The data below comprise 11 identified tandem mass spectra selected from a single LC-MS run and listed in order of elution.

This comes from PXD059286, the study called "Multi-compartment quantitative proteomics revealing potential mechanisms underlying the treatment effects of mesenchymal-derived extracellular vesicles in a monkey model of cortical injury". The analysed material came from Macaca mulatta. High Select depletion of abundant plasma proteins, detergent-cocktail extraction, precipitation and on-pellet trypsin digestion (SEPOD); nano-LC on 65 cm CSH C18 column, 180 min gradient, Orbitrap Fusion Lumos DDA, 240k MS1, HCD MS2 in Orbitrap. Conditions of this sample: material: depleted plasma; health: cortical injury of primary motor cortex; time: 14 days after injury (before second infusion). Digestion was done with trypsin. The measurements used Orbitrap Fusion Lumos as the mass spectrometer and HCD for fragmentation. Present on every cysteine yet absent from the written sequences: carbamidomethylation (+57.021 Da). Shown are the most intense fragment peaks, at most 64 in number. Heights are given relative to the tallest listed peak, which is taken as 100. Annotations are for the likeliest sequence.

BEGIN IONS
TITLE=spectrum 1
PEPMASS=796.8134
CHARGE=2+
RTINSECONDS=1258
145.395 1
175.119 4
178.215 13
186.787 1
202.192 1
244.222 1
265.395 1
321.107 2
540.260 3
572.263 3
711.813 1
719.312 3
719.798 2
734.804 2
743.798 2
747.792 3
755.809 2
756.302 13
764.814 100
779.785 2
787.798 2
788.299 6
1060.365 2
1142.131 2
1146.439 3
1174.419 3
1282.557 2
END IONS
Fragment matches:
y1	175.12
y9-CH4SO^2	540.26
y9^2	572.26
prec-CH4SO^2	764.81
prec-H2O^2	787.80
prec-NH3^2	788.30
b8	1060.37
b9	1174.42
Possible peptides:
- CCEHGMRENPM(+15.99)R: probable, 90%

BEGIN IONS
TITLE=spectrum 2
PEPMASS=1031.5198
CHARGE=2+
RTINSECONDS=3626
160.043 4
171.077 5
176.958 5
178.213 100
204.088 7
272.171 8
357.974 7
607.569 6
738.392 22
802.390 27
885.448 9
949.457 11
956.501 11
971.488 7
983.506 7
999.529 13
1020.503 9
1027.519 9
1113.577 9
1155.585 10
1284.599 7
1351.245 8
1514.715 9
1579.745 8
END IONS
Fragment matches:
y2	272.17
y8-CH4SO	738.39
y8	802.39
y9	949.46
y10-CH4SO	956.50
b8	971.49
y10	1020.50
b10	1113.58
y12-CH4SO	1155.59
y15-CH4SO	1514.72
Possible peptides:
- KLLETEEQAAFPM(+15.99)GGATPR: probable, 90%

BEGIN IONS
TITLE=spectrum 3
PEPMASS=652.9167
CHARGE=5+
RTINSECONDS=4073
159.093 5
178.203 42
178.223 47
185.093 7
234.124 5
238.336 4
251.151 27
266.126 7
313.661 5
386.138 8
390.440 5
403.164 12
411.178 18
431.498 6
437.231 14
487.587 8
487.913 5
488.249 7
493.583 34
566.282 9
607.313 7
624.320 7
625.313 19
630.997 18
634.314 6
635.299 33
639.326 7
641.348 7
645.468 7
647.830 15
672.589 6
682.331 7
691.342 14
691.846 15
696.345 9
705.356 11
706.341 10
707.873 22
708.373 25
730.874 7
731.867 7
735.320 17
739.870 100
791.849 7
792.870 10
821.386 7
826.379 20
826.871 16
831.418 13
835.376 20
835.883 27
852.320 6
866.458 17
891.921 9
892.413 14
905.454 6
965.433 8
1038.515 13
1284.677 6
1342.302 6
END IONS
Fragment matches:
immonium W	159.09
b3	411.18
y13^3	493.58
y11^2	647.83
y12-H2O^2	682.33
y12^2	691.34
y12^2+i	691.85
y6	705.36
y13-CH4SO^2	707.87
y13-CH4SO^2+i	708.37
y13-H2O^2	730.87
b12^2	735.32
y13^2	739.87
b14-H2O^2	826.38
b14-NH3^2	826.87
y15-NH3^2	831.42
b14^2	835.38
b14^2+i	835.88
b15^2	891.92
b8	965.43
Possible peptides:
- WSHPPSCIKTDCLSLPSFENAKPM(+15.99)GEKK: probable, 90%

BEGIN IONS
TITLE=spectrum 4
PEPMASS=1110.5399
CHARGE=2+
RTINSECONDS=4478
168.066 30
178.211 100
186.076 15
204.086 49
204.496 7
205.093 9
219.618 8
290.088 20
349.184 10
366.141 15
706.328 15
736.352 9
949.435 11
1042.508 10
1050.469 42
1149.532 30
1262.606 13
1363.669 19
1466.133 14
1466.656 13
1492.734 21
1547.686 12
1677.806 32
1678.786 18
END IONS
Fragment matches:
y3	349.18
y6	706.33
y8	949.44
y9	1050.47
y10	1149.53
y11	1262.61
y12	1363.67
y13	1492.73
y15	1677.81
Possible peptides:
- ELTQAGQETLVTGWGYHSSR: probable, 90%

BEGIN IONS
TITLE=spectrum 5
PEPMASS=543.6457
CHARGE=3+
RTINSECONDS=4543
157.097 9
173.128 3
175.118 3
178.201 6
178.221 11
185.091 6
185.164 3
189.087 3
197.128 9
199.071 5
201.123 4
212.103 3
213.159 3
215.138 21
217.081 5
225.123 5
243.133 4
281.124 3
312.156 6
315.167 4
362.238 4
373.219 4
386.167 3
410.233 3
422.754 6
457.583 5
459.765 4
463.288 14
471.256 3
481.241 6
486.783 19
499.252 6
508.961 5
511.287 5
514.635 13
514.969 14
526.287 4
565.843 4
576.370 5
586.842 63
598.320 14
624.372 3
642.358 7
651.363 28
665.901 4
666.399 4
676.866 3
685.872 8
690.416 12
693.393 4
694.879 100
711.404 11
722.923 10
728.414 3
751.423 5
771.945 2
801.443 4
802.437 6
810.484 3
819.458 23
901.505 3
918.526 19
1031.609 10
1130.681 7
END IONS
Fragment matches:
a2	157.10
b2	185.09
b3-H2O	281.12
int. NSI	315.17
y3	362.24
b4	386.17
y7^2	410.23
y8^2	459.77
y4	463.29
a5	471.26
b5-H2O	481.24
b5	499.25
int. PNSIV	511.29
y14^3	514.64
y14^3+i	514.97
y10^2	565.84
y5	576.37
b6	598.32
int. PNSIVI	624.37
y12^2	665.90
y12^2+i	666.40
y6	690.42
b7-H2O	693.39
b7	711.40
y13^2	722.92
y7-H2O	801.44
y7-NH3	802.44
y7	819.46
y8-NH3	901.51
y8	918.53
y9	1031.61
y10	1130.68
Possible peptides:
- SPNSIVIVENLTSKK: confident, 99%

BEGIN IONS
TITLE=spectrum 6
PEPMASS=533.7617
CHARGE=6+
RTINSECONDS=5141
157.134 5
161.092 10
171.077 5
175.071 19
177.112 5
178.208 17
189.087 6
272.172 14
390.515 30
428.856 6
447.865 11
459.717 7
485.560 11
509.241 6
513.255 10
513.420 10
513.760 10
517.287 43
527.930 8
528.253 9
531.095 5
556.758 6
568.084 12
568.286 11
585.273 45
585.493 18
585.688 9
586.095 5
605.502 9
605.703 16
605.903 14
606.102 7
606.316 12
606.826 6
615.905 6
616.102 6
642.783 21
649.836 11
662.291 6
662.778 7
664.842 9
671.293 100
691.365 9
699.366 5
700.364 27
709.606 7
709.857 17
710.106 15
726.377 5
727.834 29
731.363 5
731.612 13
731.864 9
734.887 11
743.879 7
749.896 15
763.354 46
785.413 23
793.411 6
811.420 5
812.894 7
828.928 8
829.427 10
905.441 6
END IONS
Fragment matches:
int. ST-CO	161.09
int. ST-H2O	171.08
b2	175.07
int. ST	189.09
y9^3	390.52
y10^3	428.86
y11^3	447.87
y6^2	459.72
y12^3	485.56
y13^3	509.24
y7^2	528.25
y8^2	556.76
y9^2	585.27
y10^2	642.78
y11-H2O^2	662.29
y11-NH3^2	662.78
y11^2	671.29
y12^2	727.83
y13^2	763.35
y14^2	812.89
Possible peptides:
- SSTSPDRIFFHLNAVALGDGGHYTCRYR: probable, 90%

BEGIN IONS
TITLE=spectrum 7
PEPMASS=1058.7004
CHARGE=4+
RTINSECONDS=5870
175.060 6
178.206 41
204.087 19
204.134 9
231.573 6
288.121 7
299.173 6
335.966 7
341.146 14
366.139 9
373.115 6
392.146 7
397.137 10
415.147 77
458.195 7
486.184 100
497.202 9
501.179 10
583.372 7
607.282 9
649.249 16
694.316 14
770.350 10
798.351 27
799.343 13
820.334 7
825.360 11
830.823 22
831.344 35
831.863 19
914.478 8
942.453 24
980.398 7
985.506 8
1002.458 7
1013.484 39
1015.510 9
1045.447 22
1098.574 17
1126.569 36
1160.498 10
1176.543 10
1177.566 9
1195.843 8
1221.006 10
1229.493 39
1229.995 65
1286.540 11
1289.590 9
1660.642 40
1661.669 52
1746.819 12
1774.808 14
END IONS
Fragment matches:
y2	204.13
int. TDA	288.12
int. NAI	299.17
int. PDQ	341.15
b4-H2O	397.14
b4	415.15
b5	486.18
int. PDQC	501.18
y5	607.28
b6	649.25
y6	694.32
y7	825.36
y14^2	830.82
y9	1045.45
y21^2	1229.49
y21^2+i	1230.00
y14	1660.64
a16	1746.82
b16	1774.81
Possible peptides:
- (-17.03)-QSTDAYPDLRSCVNAIPDQCSPLPCNEDGYMSCKDGK: probable, 90%

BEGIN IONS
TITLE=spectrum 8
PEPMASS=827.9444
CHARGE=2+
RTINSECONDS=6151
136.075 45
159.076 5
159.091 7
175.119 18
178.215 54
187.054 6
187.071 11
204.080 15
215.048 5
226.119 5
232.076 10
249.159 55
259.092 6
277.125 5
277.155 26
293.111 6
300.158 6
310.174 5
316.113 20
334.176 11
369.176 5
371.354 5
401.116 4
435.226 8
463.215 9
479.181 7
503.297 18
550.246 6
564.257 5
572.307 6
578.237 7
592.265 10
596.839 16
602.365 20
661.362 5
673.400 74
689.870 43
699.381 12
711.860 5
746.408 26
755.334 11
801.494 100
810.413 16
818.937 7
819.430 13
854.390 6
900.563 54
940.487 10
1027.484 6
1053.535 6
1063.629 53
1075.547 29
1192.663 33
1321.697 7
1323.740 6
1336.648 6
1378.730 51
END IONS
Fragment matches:
immonium Y	136.08
int. GE-CO	159.08
y1	175.12
int. GE	187.07
a2	249.16
int. EE	259.09
b2	277.16
int. EY	293.11
int. LGE	300.16
int. GEE	316.11
b3	334.18
a4	435.23
b4	463.22
y4	503.30
b5	592.27
y10^2	596.84
y5	602.37
y11^2	661.36
y6	673.40
y12^2	689.87
y13^2	746.41
b6	755.33
y7	801.49
prec-H2O^2	818.94
prec-NH3^2	819.43
b7	854.39
y8	900.56
b9	1053.54
y9	1063.63
y10	1192.66
y11	1321.70
y12	1378.73
Possible peptides:
- YLGEEYVKAVTNLR: confident, 99%

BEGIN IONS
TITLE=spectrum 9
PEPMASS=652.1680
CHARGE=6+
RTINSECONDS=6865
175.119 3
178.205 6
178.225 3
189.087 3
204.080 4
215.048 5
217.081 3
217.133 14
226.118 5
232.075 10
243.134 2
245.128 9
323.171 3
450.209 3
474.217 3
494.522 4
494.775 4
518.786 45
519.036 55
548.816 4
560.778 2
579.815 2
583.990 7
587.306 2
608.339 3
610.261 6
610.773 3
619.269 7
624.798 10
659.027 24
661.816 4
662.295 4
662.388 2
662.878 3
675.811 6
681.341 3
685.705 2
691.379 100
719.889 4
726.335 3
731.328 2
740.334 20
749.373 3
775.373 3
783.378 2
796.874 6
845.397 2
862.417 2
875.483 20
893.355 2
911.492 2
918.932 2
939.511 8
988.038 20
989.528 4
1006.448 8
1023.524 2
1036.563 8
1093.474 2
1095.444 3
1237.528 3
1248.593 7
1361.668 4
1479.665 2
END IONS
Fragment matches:
y1	175.12
a2	204.08
int. PF-CO	217.13
int. QP	226.12
b2	232.08
int. LE	243.13
int. PF	245.13
int. PPGA	323.17
int. PSHQ	450.21
y8^2	548.82
y14^3	583.99
b12-H2O^2	610.26
b12^2	619.27
y17^3	659.03
b13^2	675.81
y18^3	691.38
y11^2	719.89
b14-H2O^2	731.33
b14^2	740.33
b15^2	796.87
b16^2	845.40
y14^2	875.48
b8	893.36
b17^2	918.93
y16^2	939.51
y17^2	988.04
b9	1006.45
y18^2	1036.56
b10	1093.47
b12	1237.53
b14	1479.67
Possible peptides:
- ACPSHQPDISSGLELPFPPGAPTLDNIKNICHLRR: probable, 90%

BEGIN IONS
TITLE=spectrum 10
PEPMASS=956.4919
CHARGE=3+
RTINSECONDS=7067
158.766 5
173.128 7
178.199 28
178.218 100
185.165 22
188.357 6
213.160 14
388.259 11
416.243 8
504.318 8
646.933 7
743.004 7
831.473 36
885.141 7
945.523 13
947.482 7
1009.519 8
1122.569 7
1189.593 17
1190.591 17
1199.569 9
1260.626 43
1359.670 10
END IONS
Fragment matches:
y4	388.26
y8^2	416.24
b4	504.32
y8	831.47
y9	945.52
y20-NH3^2	1009.52
b11	1122.57
y11	1189.59
y11+i	1190.59
y12	1260.63
Possible peptides:
- LYKVSNGAGTMSVSLVADENPFAQGALK: probable, 90%

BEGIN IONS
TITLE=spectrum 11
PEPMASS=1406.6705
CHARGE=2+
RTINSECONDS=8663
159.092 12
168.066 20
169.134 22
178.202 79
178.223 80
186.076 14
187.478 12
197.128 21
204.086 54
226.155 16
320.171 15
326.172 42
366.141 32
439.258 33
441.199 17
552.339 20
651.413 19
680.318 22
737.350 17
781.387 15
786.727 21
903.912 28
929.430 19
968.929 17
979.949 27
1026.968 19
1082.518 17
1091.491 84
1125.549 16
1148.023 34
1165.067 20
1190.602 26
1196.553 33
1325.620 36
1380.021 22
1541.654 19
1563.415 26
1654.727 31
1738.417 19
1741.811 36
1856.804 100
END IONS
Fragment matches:
immonium W	159.09
b2	320.17
int. PVE	326.17
int. PVEL	439.26
int. DPVE	441.20
int. PVELL	552.34
b5	680.32
b6	737.35
b17-NH3^2	968.93
b18^2	1026.97
b19^2	1091.49
b20^2	1148.02
b10	1196.55
b13	1541.65
b14	1654.73
b15	1741.81
b16	1856.80
Possible peptides:
- YRSSWGPNTFESELSDPVELLVAES: probable, 90%